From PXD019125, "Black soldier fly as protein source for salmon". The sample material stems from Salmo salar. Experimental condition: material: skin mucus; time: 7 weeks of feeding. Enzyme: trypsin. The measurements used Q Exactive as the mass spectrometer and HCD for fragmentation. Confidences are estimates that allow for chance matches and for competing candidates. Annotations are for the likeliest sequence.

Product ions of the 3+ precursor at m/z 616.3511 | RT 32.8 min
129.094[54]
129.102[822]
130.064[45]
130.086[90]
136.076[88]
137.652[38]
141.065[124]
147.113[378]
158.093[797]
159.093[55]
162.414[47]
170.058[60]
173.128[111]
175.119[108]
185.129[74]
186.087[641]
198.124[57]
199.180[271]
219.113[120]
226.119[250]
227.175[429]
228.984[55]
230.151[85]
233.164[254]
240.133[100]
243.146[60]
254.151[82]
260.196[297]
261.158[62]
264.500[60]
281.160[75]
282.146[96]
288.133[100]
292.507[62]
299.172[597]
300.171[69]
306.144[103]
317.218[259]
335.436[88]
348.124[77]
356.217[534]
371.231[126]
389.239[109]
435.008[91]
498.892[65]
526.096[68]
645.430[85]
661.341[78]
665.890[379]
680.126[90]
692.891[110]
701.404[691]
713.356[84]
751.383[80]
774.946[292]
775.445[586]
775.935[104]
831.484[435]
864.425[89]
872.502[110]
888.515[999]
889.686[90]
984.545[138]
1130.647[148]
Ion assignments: y1 at 147.11, y2 at 260.20, y3 at 317.22, y6 at 645.43, y8 at 831.48, y9 at 888.52, y11 at 1130.65, y13^2 at 665.89, y14^2 at 701.40, y15^2 at 774.95, b2 at 186.09, b3 at 299.17, y1-H2O at 129.10, y1-NH3 at 130.09, y14-NH3^2 at 692.89, b3-H2O at 281.16, b3-NH3 at 282.15, a2 at 158.09, internal AL at 185.13, internal FA at 219.11, internal TK at 230.15, internal LF-CO at 233.16, internal NK at 243.15, internal LF at 261.16, internal FAS-H2O at 288.13, internal FAS at 306.14
Possible peptides:
* NALFASLNKGADVTKGLK, 99%
Calculated mass: 1846.0312 Da
Matched intensity: 63%
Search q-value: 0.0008
Source protein: Adenylyl cyclase-associated protein (CAP1, B5X2E1)
Protein's organism: Salmo salar
Neutral mass: 1846.031 Da
Residues whose order the peaks leave open: N1-A2, S6-L7, N8-K9, A11-D12, V13-K15